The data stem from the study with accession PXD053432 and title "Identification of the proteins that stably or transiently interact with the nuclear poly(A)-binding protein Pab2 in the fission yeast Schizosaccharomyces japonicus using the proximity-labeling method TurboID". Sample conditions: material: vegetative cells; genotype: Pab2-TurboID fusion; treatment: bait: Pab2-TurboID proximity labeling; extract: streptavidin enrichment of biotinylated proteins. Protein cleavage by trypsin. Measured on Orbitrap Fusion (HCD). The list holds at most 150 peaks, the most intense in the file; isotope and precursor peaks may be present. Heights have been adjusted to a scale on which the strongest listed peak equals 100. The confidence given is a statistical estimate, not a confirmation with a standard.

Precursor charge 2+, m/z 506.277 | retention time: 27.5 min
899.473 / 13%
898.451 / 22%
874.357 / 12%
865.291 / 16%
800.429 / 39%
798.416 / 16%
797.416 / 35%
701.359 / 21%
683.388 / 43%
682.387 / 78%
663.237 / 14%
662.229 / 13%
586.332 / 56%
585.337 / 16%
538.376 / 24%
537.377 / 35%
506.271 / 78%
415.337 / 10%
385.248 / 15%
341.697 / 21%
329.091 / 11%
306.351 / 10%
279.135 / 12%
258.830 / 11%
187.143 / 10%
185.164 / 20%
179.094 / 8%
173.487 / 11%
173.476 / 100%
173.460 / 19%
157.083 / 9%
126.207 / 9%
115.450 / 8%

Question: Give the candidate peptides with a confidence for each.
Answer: ITDPAEIPR
Confidence: 99%

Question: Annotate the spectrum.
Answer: 385.248 [y3], 585.337 [y5], 682.387 [y6], 341.697 [y6^2], 797.416 [y7], 898.451 [y8], 187.143 [a2], 683.388 [y6 M+1], 798.416 [y7 M+1]

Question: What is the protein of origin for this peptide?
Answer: 2'-phosphotransferase (tpt1, B6K5D9), residues 95 to 103.

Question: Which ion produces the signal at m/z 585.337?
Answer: The ion y5 gives the peak at m/z 585.337; it corresponds to the last 5 residues (AEIPR), charge 1+.

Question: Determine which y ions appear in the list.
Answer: y3, y5, y6, y7 and y8.